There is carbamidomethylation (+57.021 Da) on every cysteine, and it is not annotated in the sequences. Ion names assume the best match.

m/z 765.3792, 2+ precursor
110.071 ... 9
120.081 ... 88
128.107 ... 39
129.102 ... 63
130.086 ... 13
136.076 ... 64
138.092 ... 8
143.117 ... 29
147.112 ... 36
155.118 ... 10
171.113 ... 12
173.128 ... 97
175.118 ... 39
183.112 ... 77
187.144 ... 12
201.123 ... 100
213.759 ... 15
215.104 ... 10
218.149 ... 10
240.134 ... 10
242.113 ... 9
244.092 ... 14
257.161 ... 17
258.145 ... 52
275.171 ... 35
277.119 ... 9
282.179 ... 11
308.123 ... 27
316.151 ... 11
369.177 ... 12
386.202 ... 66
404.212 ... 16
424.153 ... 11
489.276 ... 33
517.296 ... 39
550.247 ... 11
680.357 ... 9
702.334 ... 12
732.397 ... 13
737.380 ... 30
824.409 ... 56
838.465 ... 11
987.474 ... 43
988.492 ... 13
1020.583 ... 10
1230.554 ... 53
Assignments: 147.11 y1 +K, 275.17 y2 +Q, 404.21 y3 +E, 517.30 y4 +I, 680.36 y5 +Y, 737.38 y6 +G, 824.41 y7 +S, 987.47 y8 +Y, 1230.55 y10 +DQ, 201.12 b2 +VT, 129.10 y1-H2O, 130.09 y1-NH3, 257.16 y2-H2O, 258.15 y2-NH3, 386.20 y3-H2O, 183.11 b2-H2O, 282.18 b3-H2O, 173.13 a2, 215.10 int VD, 244.09 int DQ, 308.12 int YSG, 316.15 int TVD, 136.08 Imm-Y
Best match: VTVDQYSGYIEQK
ID confidence: high
Modified residues: none
Elemental formula: C68H104N16O24
Monoisotopic mass: 1528.7409 Da
Backbone bonds with an ion: 10 of 12
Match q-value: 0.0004
Protein match: SH3-like domain-containing protein (SAMN04488557_3436, A0A1I7NTL8)
Location: 199-211
Observed mass: 1528.744 Da

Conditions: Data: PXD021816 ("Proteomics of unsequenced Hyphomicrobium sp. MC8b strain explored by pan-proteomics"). Origin (species): Hyphomicrobium sp. MC8b. The sample: strain: MC8b; material: cells; medium: mineral minimal medium; time: exponential phase; genome: PRJEB40967. The enzyme used for digestion was trypsin. Note that the instrument was Q Exactive HF.